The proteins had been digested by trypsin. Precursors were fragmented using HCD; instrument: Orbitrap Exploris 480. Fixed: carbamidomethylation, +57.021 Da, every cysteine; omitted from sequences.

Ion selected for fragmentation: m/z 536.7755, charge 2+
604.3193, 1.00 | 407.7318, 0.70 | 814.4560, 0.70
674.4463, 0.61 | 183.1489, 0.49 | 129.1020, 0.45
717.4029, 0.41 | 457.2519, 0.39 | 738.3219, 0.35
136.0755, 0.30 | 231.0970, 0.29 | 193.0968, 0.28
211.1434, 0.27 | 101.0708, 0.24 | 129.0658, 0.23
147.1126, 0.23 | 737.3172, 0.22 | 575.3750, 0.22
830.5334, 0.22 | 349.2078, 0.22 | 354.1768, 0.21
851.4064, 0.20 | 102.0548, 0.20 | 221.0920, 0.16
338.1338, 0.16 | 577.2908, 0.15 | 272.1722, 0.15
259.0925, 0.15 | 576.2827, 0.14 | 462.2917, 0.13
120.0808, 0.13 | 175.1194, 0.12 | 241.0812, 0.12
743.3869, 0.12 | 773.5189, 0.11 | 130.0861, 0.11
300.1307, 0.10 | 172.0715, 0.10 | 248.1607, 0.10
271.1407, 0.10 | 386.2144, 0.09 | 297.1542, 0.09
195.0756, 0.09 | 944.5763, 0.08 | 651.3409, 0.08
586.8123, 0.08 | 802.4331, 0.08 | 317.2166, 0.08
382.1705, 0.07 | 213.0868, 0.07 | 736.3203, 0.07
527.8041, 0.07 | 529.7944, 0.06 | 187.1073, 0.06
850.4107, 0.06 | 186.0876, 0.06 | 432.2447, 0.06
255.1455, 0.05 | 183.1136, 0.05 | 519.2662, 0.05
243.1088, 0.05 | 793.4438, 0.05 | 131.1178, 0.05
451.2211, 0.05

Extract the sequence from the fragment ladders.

The precursor at m/z 536.7755, charge 2+, has a neutral mass of 1071.536 Da.

Reading from the C-terminal end, the y series starts at water plus a proton (19.018):
y1 175.1194: +156.1016 = R
y2 272.1722: +97.0528 = P
y3 386.2144: +114.0422 = N
y4 457.2519: +71.0375 = A
y5 604.3193: +147.0674 = F
y6 717.4029: +113.0836 = L/I
y7 814.4560: +97.0531 = P
Mass difference, last y ion to MH+: 258.09 = perhaps E + E

Result: (258.09 Da)PLFANPR, incomplete where a mass is shown. Leu and Ile weigh the same, so both are written L.

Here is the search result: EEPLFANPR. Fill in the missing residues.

258.09: EE, 258.085 by calculation
The whole peptide comes to 1071.535 Da, against 1071.536 measured.

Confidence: secure, 99%
Marked peaks: 102.0548 a1, 120.0808 immonium F, 175.1194 y1, 231.0970 a2, 241.0812 b2-H2O, 255.1455 y2-NH3, 259.0925 b2, 272.1722 y2, 338.1338 b3-H2O, 386.2144 y3, 407.7318 y7 2+, 451.2211 b4-H2O, 457.2519 y4, 604.3193 y5, 717.4029 y6, 814.4560 y7